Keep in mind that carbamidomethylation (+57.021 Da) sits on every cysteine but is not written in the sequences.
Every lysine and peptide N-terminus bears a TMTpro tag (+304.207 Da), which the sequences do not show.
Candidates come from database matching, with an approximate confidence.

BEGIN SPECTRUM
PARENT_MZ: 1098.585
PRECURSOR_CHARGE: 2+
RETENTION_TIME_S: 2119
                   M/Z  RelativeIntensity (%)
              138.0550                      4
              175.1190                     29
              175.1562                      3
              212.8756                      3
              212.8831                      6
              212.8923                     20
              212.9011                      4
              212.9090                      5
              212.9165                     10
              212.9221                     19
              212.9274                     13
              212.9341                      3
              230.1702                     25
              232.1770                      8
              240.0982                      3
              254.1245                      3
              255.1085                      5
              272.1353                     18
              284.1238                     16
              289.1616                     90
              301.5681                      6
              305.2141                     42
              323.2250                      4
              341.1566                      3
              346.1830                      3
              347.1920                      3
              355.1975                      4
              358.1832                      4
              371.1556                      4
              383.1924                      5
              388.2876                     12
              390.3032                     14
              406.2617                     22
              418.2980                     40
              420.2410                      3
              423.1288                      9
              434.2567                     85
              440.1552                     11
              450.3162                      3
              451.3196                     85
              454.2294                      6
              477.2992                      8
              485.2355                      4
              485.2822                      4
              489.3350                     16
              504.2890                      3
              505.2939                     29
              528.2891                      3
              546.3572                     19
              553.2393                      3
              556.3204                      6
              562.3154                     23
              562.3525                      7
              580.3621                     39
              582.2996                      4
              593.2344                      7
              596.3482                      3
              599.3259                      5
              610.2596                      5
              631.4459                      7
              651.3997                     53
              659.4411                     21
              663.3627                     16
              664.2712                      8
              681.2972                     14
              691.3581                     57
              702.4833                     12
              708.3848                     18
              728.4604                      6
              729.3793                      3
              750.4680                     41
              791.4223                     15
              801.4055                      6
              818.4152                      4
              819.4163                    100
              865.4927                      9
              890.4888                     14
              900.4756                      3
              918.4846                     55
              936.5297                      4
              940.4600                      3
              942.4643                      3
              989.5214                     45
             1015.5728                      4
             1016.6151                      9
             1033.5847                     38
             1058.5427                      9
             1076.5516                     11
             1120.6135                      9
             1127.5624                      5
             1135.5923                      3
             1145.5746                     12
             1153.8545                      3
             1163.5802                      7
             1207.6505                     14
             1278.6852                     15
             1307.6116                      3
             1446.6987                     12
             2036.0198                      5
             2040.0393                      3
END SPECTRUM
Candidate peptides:
  EAGEQVASSPADVAEK | very strong, 99%
Molecular formula: C81[13C]14H156N20[15N]4O34
Intensity explained: 61%
Cleavages seen: 15 of 15
Species: Rattus norvegicus
Observed mass: 2195.155 Da
Assignments: 451.32 (y1), 580.36 (y2), 651.40 (y3), 750.47 (y4), 865.49 (y5), 936.53 (y6), 1033.58 (y7), 1120.61 (y8), 1207.65 (y9), 1278.69 (y10), 434.26 (b1), 505.29 (b2), 562.32 (b3), 691.36 (b4), 819.42 (b5), 918.48 (b6), 989.52 (b7), 1076.55 (b8), 1163.58 (b9), 1446.70 (b12), 562.35 (y2-H2O), 1015.57 (y7-H2O), 801.41 (b5-H2O), 900.48 (b6-H2O), 1058.54 (b8-H2O), 1145.57 (b9-H2O), 406.26 (a1), 477.30 (a2), 663.36 (a4), 791.42 (a5), 890.49 (a6), 1135.59 (a9), 284.12 (internal PAD), 371.16 (internal SPAD), 383.19 (internal PADV), 454.23 (internal PADVA), 305.21 (whole tag)

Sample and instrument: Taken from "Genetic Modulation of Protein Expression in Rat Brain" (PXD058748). Species: Rattus norvegicus. Recorded for this sample: material: whole brain. Digestion of the proteins employed trypsin. Spectra were recorded on Orbitrap Fusion using HCD fragmentation.